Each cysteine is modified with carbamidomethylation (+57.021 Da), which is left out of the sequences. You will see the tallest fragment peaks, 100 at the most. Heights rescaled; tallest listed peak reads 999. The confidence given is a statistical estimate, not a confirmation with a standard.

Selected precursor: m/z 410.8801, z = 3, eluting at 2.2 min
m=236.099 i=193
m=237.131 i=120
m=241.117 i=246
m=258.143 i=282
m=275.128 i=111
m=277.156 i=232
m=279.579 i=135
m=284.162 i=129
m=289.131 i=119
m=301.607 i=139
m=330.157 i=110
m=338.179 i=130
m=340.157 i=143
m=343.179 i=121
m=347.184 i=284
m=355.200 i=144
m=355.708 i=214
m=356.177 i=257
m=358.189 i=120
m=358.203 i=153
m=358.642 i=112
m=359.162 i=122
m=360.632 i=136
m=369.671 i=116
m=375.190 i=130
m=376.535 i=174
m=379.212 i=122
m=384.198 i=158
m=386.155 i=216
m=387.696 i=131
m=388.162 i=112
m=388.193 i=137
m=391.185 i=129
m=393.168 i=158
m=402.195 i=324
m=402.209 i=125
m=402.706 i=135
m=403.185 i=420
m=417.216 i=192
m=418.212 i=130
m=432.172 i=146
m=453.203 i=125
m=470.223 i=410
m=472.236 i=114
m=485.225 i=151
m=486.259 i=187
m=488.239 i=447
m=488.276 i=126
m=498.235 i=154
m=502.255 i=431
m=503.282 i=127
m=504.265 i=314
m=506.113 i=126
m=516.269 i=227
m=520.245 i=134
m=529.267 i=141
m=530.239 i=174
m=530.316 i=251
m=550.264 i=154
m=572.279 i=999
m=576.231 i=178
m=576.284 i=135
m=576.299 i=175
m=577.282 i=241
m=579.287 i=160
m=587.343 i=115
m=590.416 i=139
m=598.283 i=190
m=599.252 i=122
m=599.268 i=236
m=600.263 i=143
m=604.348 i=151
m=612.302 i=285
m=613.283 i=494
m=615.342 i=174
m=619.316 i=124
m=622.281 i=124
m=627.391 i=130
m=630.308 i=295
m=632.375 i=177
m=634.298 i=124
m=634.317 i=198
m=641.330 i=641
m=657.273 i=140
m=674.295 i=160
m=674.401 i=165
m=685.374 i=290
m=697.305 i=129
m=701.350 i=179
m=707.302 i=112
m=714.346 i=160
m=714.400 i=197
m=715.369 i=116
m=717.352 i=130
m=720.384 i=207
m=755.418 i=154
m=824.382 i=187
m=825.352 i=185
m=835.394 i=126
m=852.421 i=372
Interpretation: LQHHVQPDEK, 95%
Modified residues: none; Chemical formula: C53H83N17O17; Theoretical neutral mass: 1229.6153 Da; Cleavages seen: 5 of 9; Stretches of unproven order: L1-H3, D8-K10
Ions assigned:
y2-H2O+	258.143
y6++	358.189
b3+	379.212
y3+	391.185
y4-H2O+	470.223
y4+	488.239
a4+	488.276
b4+	516.269
a5+	587.343
y5-H2O+	598.283
y5-NH3+	599.268
b5+	615.342
y6+	715.369
y7-NH3+	835.394
y7+	852.421

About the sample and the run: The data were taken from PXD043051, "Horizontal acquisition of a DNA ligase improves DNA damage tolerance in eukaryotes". Origin (species): Adineta vaga. The sample: material: whole animal soluble protein extract. Digestion of the proteins employed trypsin. Recorded on timsTOF Pro.